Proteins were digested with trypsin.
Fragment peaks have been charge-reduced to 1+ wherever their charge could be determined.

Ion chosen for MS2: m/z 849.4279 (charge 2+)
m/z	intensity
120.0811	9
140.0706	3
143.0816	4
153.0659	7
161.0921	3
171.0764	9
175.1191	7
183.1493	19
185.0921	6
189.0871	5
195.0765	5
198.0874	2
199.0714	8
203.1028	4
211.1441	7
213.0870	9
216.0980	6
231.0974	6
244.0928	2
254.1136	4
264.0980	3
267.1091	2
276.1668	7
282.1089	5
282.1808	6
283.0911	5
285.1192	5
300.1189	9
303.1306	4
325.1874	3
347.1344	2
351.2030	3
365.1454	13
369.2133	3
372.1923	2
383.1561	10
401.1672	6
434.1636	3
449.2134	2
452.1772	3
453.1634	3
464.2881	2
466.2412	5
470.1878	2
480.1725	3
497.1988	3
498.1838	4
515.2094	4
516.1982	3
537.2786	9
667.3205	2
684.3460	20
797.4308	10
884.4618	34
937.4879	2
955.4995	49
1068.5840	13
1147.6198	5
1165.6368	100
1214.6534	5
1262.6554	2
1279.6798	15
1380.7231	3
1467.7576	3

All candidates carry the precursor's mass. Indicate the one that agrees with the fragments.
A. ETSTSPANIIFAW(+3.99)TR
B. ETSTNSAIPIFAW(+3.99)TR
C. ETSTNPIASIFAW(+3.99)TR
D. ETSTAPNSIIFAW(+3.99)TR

Choice C (ETSTNPIASIFAW(+3.99)TR).

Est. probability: 90%
Interpreted peaks: 1165.64 y10 | 955.50 y8 | 884.46 y7 | 684.35 y5 | 183.15 internal PI-CO | 1279.68 y11 | 1068.58 y9 | 797.43 y6 | 537.28 y4 | 213.09 b2-H2O | 120.08 immonium F | 171.08 internal TS-H2O | 300.12 b3-H2O | 175.12 y1 | 211.14 internal PI | 276.17 y2 | 231.10 b2 | 216.10 internal TN | 401.17 b4-H2O | 282.18 internal PIA | 1147.62 y10-H2O | 189.09 internal TS | 466.24 y3 | 285.12 internal STN-H2O | 203.10 a2 | 303.13 internal STN | 515.21 b5-H2O | 1380.72 y12 | 161.09 internal TS-CO | 1467.76 y13 | 369.21 internal PIAS | 516.20 b5-NH3 | 325.19 internal NPI | 937.49 y8-H2O | 449.21 y3-NH3 | 667.32 y5-NH3 | 1262.66 y11-NH3 | 198.09 internal TN-H2O